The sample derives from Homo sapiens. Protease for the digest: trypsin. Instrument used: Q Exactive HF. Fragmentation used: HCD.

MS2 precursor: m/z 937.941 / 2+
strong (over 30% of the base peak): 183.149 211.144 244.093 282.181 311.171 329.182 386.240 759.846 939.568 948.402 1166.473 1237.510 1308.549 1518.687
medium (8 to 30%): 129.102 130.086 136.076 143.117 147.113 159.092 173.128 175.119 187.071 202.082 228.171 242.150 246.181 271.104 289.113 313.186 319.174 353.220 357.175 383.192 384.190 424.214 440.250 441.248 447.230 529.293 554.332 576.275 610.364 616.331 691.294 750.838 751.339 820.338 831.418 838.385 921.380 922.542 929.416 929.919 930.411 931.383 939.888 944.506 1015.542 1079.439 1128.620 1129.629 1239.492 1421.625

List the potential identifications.
ADGLPLAASMQEDEQSGR, 90%

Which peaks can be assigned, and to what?
244.093 (b3); 1518.687 (y14); 1166.473 (y10); 1237.510 (y11); 282.181 (int(PLA)); 1308.549 (y12); 329.182 (a4); 759.846 (y14^2+); 183.149 (int(LP-CO)); 211.144 (int(LP)); 948.402 (y8); 1079.439 (y9); 353.220 (int(PLAA)); 576.275 (y5); 175.119 (y1); 820.338 (y7); 357.175 (b4); 929.919 (p-NH3^2+ isotope); 691.294 (y6); 187.071 (b2); 447.230 (y4); 319.174 (y3); 929.416 (p-NH3^2+); 751.339 (y14-NH3^2+); 750.838 (y14-H2O^2+); 1421.625 (y13); 931.383 (y8-NH3); 383.192 (int(DGLP)); 440.250 (int(PLAAS))

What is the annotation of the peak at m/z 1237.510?
It is y11 at m/z 1237.510: the last 11 residues (ASMQEDEQSGR), charge 1+.

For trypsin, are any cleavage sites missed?
Missed cleavages: none.